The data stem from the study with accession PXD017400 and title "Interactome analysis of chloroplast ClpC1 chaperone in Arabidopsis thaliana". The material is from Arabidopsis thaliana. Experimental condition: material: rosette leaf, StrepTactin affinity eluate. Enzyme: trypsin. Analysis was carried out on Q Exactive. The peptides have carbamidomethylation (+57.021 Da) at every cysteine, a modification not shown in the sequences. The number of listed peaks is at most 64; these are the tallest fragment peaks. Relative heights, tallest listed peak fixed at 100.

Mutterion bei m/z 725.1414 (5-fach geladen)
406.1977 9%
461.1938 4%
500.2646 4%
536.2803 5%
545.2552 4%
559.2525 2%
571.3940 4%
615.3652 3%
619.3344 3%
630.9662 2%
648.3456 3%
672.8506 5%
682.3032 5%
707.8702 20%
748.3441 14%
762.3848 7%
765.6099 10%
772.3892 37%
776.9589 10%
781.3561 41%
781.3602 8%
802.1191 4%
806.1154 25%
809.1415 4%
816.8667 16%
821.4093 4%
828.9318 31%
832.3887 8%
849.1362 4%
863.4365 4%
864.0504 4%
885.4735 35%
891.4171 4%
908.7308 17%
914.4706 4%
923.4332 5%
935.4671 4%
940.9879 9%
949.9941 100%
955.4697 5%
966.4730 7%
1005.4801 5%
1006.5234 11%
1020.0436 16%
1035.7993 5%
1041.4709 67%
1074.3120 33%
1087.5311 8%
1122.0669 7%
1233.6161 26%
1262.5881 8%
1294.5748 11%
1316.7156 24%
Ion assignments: 648.3456: y6; 762.3848: y7; 863.4365: y8; 1087.5311: y10; 748.3441: y13²⁺; 816.8667: y14²⁺; 1005.4801: y17²⁺; 908.7308: y22³⁺; 1041.4709: y26³⁺
Proposed sequence: TLWVGDLLHWM[Oxidation]DETYLHTCFSHTNEVSSVK
Match probability: 90%
Molecular formula: C162H237N41O50S2
Error: +0.0 ppm
Cleavages seen: 9 of 29
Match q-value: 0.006
Measured neutral mass: 3620.671 Da
Order not fixed by the main ion series: T1-V4, G5-L8, H9-E13, T14-L16, T18-F20, S21-H22, E25-K30